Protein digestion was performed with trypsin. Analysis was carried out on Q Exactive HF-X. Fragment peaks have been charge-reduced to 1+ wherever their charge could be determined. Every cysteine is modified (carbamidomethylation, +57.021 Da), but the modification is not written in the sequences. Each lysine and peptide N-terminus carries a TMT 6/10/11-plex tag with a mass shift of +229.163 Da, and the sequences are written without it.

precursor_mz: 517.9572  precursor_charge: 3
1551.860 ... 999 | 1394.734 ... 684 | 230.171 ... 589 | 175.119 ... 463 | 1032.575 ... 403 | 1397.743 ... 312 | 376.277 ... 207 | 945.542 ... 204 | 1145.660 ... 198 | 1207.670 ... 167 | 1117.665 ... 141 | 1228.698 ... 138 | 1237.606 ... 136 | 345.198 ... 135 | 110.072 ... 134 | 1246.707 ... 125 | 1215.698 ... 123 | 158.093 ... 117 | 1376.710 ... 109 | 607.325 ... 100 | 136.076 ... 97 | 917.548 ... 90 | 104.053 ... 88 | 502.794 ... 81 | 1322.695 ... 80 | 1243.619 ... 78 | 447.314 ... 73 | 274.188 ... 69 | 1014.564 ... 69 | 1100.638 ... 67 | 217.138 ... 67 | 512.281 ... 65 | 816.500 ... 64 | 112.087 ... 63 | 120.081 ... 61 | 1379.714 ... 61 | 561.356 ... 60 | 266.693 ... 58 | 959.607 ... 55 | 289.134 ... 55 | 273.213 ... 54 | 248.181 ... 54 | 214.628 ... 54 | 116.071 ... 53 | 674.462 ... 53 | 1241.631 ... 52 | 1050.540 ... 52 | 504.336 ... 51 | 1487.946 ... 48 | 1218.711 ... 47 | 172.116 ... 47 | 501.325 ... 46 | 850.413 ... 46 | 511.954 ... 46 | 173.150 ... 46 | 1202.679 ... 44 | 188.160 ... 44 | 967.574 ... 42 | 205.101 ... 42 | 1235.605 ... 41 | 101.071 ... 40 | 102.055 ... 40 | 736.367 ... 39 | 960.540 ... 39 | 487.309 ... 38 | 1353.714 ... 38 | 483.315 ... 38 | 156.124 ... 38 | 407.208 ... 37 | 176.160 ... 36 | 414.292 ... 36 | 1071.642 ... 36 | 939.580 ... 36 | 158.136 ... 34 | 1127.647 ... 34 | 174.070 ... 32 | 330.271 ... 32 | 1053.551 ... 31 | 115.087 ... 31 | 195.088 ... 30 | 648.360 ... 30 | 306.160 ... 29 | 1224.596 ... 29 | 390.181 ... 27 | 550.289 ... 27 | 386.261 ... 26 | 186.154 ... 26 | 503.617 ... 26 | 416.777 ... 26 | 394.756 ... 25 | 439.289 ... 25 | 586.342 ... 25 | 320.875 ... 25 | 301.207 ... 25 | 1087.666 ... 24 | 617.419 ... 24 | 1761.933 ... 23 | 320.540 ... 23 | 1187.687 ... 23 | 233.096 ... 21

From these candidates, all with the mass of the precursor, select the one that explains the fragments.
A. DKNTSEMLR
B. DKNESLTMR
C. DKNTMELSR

B.

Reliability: 99%
Peak labels: 102.06 (immonium E), 104.05 (immonium M), 112.09 (immonium R-NH3), 158.09 (y1-NH3), 175.12 (y1), 230.17 (cleaved tag), 289.13 (y2-NH3), 306.16 (y2), 345.20 (b1), 390.18 (y3-NH3), 407.21 (y3), 511.95 (p-H2O+++), 512.28 (p-NH3+++), 607.33 (y5), 674.46 (a2), 736.37 (y6), 816.50 (b3), 850.41 (y7), 917.55 (a4), 945.54 (b4), 1014.56 (b5-H2O), 1032.58 (b5), 1117.67 (a6), 1127.65 (b6-H2O), 1145.66 (b6), 1207.67 (y8), 1218.71 (a7), 1228.70 (b7-H2O), 1246.71 (b7), 1551.86 (p)